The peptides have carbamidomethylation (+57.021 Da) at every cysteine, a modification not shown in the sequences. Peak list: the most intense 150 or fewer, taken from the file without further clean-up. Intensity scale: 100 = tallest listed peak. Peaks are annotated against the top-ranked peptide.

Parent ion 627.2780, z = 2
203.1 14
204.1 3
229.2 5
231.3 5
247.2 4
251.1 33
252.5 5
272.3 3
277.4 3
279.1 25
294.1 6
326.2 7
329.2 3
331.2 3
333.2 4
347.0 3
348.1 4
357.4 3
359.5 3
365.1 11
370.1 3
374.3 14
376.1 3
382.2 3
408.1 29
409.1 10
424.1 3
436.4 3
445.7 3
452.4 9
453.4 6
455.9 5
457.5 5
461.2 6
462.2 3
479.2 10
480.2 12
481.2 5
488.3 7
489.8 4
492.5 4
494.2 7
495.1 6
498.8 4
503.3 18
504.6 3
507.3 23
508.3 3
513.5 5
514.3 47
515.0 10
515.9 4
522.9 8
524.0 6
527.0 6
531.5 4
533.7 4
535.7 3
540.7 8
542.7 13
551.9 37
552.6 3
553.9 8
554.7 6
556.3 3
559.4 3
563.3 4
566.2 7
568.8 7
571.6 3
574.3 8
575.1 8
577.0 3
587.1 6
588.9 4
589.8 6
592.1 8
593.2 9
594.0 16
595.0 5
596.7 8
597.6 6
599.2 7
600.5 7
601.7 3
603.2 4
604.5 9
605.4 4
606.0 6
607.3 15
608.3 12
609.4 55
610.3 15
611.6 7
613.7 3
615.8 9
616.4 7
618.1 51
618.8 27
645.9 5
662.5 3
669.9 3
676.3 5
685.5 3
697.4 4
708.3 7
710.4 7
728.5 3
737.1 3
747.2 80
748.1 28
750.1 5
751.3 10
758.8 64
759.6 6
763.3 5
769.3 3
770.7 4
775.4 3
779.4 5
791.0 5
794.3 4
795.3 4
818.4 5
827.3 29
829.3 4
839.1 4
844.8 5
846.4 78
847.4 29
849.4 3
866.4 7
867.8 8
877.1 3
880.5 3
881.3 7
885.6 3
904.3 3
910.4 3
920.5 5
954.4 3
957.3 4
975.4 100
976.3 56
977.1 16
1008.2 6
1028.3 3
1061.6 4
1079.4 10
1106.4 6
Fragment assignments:
251.1: a2
279.1: b2
374.3: y3 or y6^2
408.1: b3
409.1: b3 iso1
479.2: a4
503.3: y4
507.3: b4
508.3: b4 iso1
553.9: y9^2
618.1: p-H2O^2
747.2: y6
748.1: y6 iso1
751.3: b6
846.4: y7
847.4: y7 iso1
975.4: y8
976.3: y8 iso1
1079.4: b9
1106.4: y9
Proposed sequence: FMEVDEEQAR, firm, 99%
Modifications: none
Chemical formula: C52H80N14O20S
Calculated monoisotopic mass: 1252.5394 Da
Explained intensity: 40%
Bond coverage: 6 of 9
Precursor neutral mass: 1252.541 Da

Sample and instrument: Species sampled: Ceratopteris richardii. Sample details: run type: fraction series; material: frond extract; extract: native extract, size exclusion chromatography. The digesting enzyme was trypsin. Tandem mass spectra were obtained on Orbitrap Fusion. Expect fragment mass errors of up to 0.5 m/z.